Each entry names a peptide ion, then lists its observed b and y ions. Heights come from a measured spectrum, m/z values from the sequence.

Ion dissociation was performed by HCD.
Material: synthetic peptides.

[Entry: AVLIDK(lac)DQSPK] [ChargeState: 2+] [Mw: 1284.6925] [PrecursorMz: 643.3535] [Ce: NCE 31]
889.426, 100.0 [y_7];
244.166, 98.7 [y_2];
171.113, 63.3 [b_2];
284.197, 59.3 [b_3];
1002.510, 56.0 [y_8];
147.113, 32.6 [y_1];
1115.594, 31.1 [y_9];
331.198, 24.3 [y_3];
774.399, 15.9 [y_6];
459.256, 11.5 [y_4];
574.283, 9.8 [y_5];
558.301, 8.8 [y_9(2+)];
1214.663, 3.0 [y_10];
827.451, 2.8 [b_7];
397.281, 2.2 [b_4];
501.759, 2.1 [y_8(2+)]

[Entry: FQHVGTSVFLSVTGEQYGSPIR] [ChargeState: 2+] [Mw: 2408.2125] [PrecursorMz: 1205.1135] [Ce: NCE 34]
413.193, 100.0 [b_3];
1293.643, 25.5 [y_12];
175.119, 19.0 [y_1];
1206.611, 15.5 [y_11];
1553.796, 13.4 [y_14];
1107.543, 13.2 [y_10];
1406.727, 12.2 [y_13];
820.431, 12.1 [y_7];
1897.965, 10.8 [y_18];
1739.896, 10.4 [y_16];
692.373, 7.3 [y_6];
1006.495, 7.2 [y_9];
1003.500, 6.6 [b_9];
512.262, 6.4 [b_4];
569.283, 6.3 [b_5];
385.256, 6.0 [y_3];
276.134, 5.8 [b_2]

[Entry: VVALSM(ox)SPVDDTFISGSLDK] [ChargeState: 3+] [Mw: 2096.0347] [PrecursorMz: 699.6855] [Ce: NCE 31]
606.309, 100.0 [y_6];
719.393, 81.3 [y_7];
147.113, 57.5 [y_1];
519.277, 50.9 [y_5];
262.140, 36.8 [y_2];
199.144, 34.4 [b_2];
866.462, 32.5 [y_8];
270.181, 27.0 [b_3];
704.365, 21.7 [b_7];
383.265, 16.4 [b_4];
617.333, 14.6 [b_6];
360.200, 14.0 [y_7(2+)];
470.297, 13.1 [b_5];
1082.536, 10.5 [y_10];
375.224, 9.8 [y_3];
1393.685, 7.9 [y_13];
1296.632, 7.9 [y_12];
999.490, 6.4 [y_19(2+)];
1197.563, 6.0 [y_11];
1231.588, 5.8 [b_12];
1480.717, 2.7 [y_14];
462.256, 1.8 [y_4]

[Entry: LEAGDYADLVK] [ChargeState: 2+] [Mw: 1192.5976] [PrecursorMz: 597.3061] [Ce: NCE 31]
951.478, 100.0 [y_9];
243.134, 83.4 [b_2];
880.441, 29.6 [y_8];
1080.521, 22.2 [y_10];
708.393, 20.8 [y_6];
545.329, 18.3 [y_5];
147.113, 13.8 [y_1];
474.292, 13.5 [y_4];
359.265, 10.9 [y_3];
246.181, 6.9 [y_2];
273.168, 6.5 [y_5(2+)];
835.347, 4.7 [b_8];
412.213, 3.5 [y_7(2+)];
314.171, 3.5 [b_3];
823.420, 3.1 [y_7];
486.219, 2.3 [b_5];
371.193, 1.6 [b_4];
540.764, 1.4 [y_10(2+)];
440.724, 0.8 [y_8(2+)]

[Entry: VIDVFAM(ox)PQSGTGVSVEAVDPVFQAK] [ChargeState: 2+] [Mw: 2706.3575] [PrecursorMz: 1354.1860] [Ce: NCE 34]
689.398, 100.0 [y_6];
328.187, 31.8 [b_3];
493.277, 31.2 [y_4];
804.425, 15.5 [y_7];
1289.674, 12.9 [y_12];
218.150, 11.3 [y_2];
427.255, 10.6 [b_4];
213.160, 10.4 [b_2];
974.531, 8.6 [y_9];
792.396, 6.7 [b_7];
1690.865, 5.6 [y_17];
1103.573, 5.6 [y_10];
346.208, 5.6 [y_3];
903.493, 5.3 [y_8];
1445.763, 5.0 [y_14];
147.113, 3.5 [y_1]

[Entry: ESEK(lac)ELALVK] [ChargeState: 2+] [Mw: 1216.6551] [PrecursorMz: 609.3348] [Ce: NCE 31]
147.113, 100.0 [y_1];
672.429, 85.4 [y_6];
246.181, 59.6 [y_2];
430.302, 53.2 [y_4];
543.386, 45.1 [y_5];
872.545, 40.8 [y_7];
359.265, 38.6 [y_3];
436.776, 21.3 [y_7(2+)];
217.082, 19.3 [b_2];
1001.588, 12.9 [y_8];
501.298, 4.8 [y_8(2+)];
1088.620, 3.4 [y_9];
859.404, 3.1 [b_7];
972.488, 2.8 [b_8];
788.367, 2.0 [b_6];
546.241, 1.3 [b_4];
394.687, 1.2 [b_6(2+)];
544.814, 1.1 [y_9(2+)];
1071.557, 0.8 [b_9];
675.283, 0.6 [b_5];
272.197, 0.3 [y_5(2+)]

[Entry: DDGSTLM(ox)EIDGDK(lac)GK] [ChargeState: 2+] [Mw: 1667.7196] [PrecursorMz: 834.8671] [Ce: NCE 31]
147.113, 100.0 [y_1];
691.326, 66.6 [y_6];
691.329, 66.6 [y_12(2+)];
933.452, 61.7 [y_8];
804.410, 52.7 [y_7];
204.134, 45.6 [y_2];
404.250, 41.7 [y_3];
231.061, 38.9 [b_2];
1080.488, 28.8 [y_9];
288.083, 27.4 [b_3];
519.277, 24.6 [y_4];
978.408, 19.6 [b_9];
1193.572, 17.0 [y_10];
1294.620, 16.1 [y_11];
589.246, 14.8 [b_6];
1381.651, 10.9 [y_12];
476.162, 9.6 [b_5];
375.115, 9.3 [b_4]

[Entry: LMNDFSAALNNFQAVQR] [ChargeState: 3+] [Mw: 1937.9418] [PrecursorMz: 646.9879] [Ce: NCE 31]
601.342, 100.0 [y_5];
473.283, 81.4 [y_4];
748.410, 72.8 [y_6];
175.119, 64.8 [y_1];
862.453, 45.6 [y_7];
976.496, 40.7 [y_8];
303.178, 34.4 [y_2];
402.246, 33.1 [y_3];
245.132, 24.3 [b_2];
850.376, 17.6 [b_8];
474.202, 12.2 [b_4];
1089.580, 11.5 [y_9];
359.175, 10.6 [b_3];
779.339, 9.7 [b_7];
1318.686, 5.8 [y_12];
708.302, 4.9 [b_6];
621.270, 4.2 [b_5];
301.174, 4.1 [y_5(2+)];
733.381, 3.6 [y_13(2+)];
963.460, 3.5 [b_9];
374.709, 3.2 [y_6(2+)];
1160.617, 2.4 [y_10];
201.627, 1.6 [y_3(2+)];
1191.546, 0.9 [b_11];
1465.755, 0.7 [y_13];
1077.503, 0.4 [b_10];
1231.654, 0.3 [y_11]

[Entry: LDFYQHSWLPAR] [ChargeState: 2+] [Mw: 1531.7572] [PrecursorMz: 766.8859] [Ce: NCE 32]
343.209, 100.0 [y_3];
175.119, 95.2 [y_1];
866.463, 85.7 [y_7];
729.404, 74.2 [y_6];
229.118, 64.2 [b_2];
376.187, 47.6 [b_3];
456.293, 37.5 [y_4];
994.522, 32.7 [y_8];
642.372, 29.0 [y_5];
652.830, 26.9 [y_10(2+)];
539.243, 19.4 [b_8(2+)];
539.250, 19.4 [b_4];
433.735, 16.4 [y_7(2+)];
667.309, 11.8 [b_5];
1157.585, 10.2 [y_9];
246.156, 10.1 [y_2];
579.296, 9.0 [y_9(2+)];
1190.563, 8.4 [b_9];
710.344, 7.7 [y_11(2+)];
1077.479, 7.1 [b_8];
1287.616, 1.5 [b_10]

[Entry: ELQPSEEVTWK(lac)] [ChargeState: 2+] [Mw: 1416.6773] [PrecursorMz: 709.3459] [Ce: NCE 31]
219.134, 100.0 [y_1];
405.213, 45.7 [y_2];
371.193, 13.1 [b_3];
506.261, 12.3 [y_3];
1047.499, 9.5 [y_8];
243.134, 7.3 [b_2];
605.329, 5.1 [y_4];
555.277, 5.0 [b_5];
912.431, 3.9 [b_8];
684.320, 3.5 [b_6];
813.362, 2.8 [b_7];
1013.479, 2.6 [b_9];
734.372, 2.1 [y_5];
1199.558, 1.1 [b_10]

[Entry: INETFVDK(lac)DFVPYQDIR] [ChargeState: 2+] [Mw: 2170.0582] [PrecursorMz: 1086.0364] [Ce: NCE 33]
791.405, 100.0 [y_6];
288.203, 36.8 [y_2];
1467.711, 26.6 [y_11];
1037.542, 20.2 [y_8];
1352.684, 18.0 [y_10];
1152.568, 17.0 [y_9];
1566.780, 16.3 [y_12];
890.473, 15.0 [y_7];
175.119, 12.4 [y_1];
228.134, 10.7 [b_2];
357.177, 7.7 [b_3];
1713.848, 6.7 [y_13];
403.230, 4.1 [y_3];
458.225, 4.0 [b_4];
605.293, 3.5 [b_5];
1134.531, 2.4 [b_9];
1814.896, 2.3 [y_14];
531.289, 2.1 [y_4];
694.352, 1.9 [y_5];
819.388, 1.7 [b_7];
641.304, 1.4 [b_10(2+)]